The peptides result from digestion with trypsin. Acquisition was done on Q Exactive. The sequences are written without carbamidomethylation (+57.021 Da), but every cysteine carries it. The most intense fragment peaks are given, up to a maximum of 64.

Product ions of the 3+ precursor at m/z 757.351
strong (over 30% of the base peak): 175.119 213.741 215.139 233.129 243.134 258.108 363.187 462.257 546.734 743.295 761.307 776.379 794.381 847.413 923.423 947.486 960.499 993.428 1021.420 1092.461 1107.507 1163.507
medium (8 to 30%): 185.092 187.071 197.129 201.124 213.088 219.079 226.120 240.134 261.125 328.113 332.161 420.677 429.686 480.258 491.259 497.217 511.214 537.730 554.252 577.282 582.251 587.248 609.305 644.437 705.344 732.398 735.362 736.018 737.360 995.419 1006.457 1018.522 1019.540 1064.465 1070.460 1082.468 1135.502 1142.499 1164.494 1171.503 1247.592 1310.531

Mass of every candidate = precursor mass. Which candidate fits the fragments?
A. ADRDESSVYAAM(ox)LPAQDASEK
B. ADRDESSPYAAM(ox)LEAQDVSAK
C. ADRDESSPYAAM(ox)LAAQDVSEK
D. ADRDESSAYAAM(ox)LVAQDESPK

(C)

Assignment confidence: 0.90
Assigned peaks: 847.413 is y8; 776.379 is y7; 363.187 is y3; 1021.420 is b9; 761.307 is b7; 546.734 is b10²⁺; 960.499 is y9; 743.295 is b7-H2O; 1092.461 is b10; 1163.507 is b11; 462.257 is y4; 233.129 is internal-PY-CO; 993.428 is a9; 1064.465 is a10; 511.214 is b9²⁺; 577.282 is y5; 582.251 is b11²⁺; 332.161 is internal-PYA; 420.677 is b8-H2O²⁺; 219.079 is internal-AM(ox); 705.344 is y6; 185.092 is internal-SP; 261.125 is internal-PY; 1135.502 is a11; 429.686 is b8²⁺; 1310.531 is b12; 187.071 is b2; 587.248 is b5; 736.018 is precursor-CH4SO³⁺; 537.730 is b10-H2O²⁺